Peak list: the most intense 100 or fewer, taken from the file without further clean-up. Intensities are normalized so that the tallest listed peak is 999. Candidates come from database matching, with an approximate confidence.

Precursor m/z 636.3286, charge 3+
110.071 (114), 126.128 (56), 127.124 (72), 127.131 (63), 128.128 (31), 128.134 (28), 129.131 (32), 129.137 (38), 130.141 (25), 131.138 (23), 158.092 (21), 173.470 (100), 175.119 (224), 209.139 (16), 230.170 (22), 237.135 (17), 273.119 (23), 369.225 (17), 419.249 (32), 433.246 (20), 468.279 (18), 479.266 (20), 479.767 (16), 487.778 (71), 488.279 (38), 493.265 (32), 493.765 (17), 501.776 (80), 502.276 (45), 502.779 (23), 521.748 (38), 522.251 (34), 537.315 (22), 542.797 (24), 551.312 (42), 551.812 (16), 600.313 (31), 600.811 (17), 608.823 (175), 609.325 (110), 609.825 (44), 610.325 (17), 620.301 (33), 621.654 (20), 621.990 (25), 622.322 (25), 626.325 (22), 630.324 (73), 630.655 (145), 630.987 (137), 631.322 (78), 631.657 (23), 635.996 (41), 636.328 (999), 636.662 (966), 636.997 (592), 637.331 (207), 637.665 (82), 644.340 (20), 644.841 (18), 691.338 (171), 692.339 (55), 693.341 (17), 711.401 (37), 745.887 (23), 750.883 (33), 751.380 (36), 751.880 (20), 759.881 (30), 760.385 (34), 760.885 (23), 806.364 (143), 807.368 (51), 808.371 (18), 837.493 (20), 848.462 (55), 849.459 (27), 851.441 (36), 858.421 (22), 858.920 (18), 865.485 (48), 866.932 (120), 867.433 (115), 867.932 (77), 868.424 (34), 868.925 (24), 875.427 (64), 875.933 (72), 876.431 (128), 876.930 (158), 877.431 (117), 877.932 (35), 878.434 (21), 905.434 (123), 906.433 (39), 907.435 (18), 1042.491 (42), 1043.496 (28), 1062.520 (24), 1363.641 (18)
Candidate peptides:
1. [+229.1629]-GTRPSHHVDASGSVDR [0.99]
PTMs: a TMT 6/10/11-plex tag on the N-terminus; Molecular formula: C75[13C]4H128N27[15N]O27; Theoretical neutral mass: 1905.9608 Da; Explained intensity: 83%; Backbone bonds with an ion: 8 of 15; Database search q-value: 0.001; Protein: 40S ribosomal protein S19-like protein (CTHT_0071200, G0SFK8); Protein positions: 87-102; Protein's organism: Chaetomium thermophilum; Observed mass: 1905.964 Da; Order not fixed by the main ion series: G1-R3, P4-H6, S11-S13, V14-D15
Matched peaks: Imm-H 110.071, reporter 126.128, reporter 127.124, reporter 127.131, reporter 128.128, reporter 128.134, reporter 129.131, reporter 129.137, reporter 130.141, reporter 131.138, y1-NH3 158.092, y1 175.119, internal-HV-CO 209.139, cleaved tag 230.170, internal-HV 237.135, y2-NH3 273.119, b6(2+) 433.246, b7-NH3(2+) 493.265, b7-NH3(2+) 13C 493.765, b7(2+) 501.776, b7(2+) 13C 502.276, b7(2+) 13C2 502.779, y10(2+) 521.748, y10(2+) 13C 522.251, b8-NH3(2+) 542.797, b8(2+) 551.312, b8(2+) 13C 551.812, b9-NH3(2+) 600.313, b9-NH3(2+) 13C 600.811, b9(2+) 608.823, b9(2+) 13C 609.325, b9(2+) 13C2 609.825, b9(2+) 13C3 610.325, y6 620.301, precursor-H2O(3+) 630.324, precursor-NH3(3+) 630.655, precursor-NH3(3+) 13C 630.987, precursor-NH3(3+) 13C2 631.322, precursor-NH3(3+) 13C3 631.657, precursor(3+) 636.328, precursor(3+) 13C 636.662, precursor(3+) 13C2 636.997, precursor(3+) 13C3 637.331, b10(2+) 644.340, b10(2+) 13C 644.841, y7 691.338, y7 13C 692.339, y7 13C2 693.341, b5-NH3 711.401, b13-H2O(2+) 750.883, b13-H2O(2+) 13C 751.380, b13-H2O(2+) 13C2 751.880, b13(2+) 759.881, b13(2+) 13C 760.385, b13(2+) 13C2 760.885, y8 806.364, y8 13C 807.368, y8 13C2 808.371, a6 837.493, b6-NH3 848.462, b6-NH3 13C 849.459, b15-NH3(2+) 858.421, b15-NH3(2+) 13C 858.920, b6 865.485, b15(2+) 866.932, b15(2+) 13C 867.433, b15(2+) 13C2 867.932, y9 905.434, y9 13C 906.433, y9 13C2 907.435, y10 1042.491, y10 13C 1043.496, y13 1363.641

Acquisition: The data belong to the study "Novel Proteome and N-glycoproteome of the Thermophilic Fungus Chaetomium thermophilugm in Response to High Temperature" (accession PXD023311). The sample under study is from Thermochaetoides thermophila. Recorded for this sample: strain: CGMCC 3.17990; material: mycelium; medium: CCM medium; time: 3 days growth; temperature: 30, 50 and 55 °C mixed in one TMT set; fraction: 2. Digestion enzyme: trypsin. Run on Q Exactive Plus, fragmented with HCD.